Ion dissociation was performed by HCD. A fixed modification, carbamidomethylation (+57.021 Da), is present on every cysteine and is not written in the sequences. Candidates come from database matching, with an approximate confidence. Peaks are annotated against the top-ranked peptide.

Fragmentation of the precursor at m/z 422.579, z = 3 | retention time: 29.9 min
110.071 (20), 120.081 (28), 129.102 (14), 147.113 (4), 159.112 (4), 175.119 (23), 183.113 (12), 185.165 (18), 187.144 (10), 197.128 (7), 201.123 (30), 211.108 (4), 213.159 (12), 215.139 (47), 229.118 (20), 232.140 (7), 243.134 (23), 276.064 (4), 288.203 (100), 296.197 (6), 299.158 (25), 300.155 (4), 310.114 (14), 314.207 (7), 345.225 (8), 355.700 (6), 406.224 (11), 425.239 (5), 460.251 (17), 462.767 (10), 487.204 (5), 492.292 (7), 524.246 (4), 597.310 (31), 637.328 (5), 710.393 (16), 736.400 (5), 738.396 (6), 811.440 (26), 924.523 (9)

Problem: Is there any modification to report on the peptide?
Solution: No reportable modification.

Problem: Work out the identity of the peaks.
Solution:
175.119,y1 +R
288.203,y2 +I
460.251,y4 +GD
597.310,y5 +H
299.158,y5(2+)
710.393,y6 +L
355.700,y6(2+)
811.440,y7 +T
406.224,y7(2+)
924.523,y8 +L
462.767,y8(2+)
243.134,b2 +IE
215.139,a2
314.207,a3
185.165,int(VL-28)
201.123,int(EV-28)
211.108,int(EV-18)
213.159,int(VL)
229.118,int(EV)
310.114,int(HGD)
110.071,imm. H

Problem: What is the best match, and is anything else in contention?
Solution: IEVLTLHGDIR
Match confidence: firm

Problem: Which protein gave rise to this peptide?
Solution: Low-density lipoprotein receptor-related protein 2 (LRP2, P98164), residues 1845 to 1855.

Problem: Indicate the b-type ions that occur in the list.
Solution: b2.

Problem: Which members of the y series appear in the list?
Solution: y1, y2, y4, y5, y6, y7 and y8.

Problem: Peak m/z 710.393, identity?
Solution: m/z 710.393, ion y6, the last 6 residues (LHGDIR), charge 1+.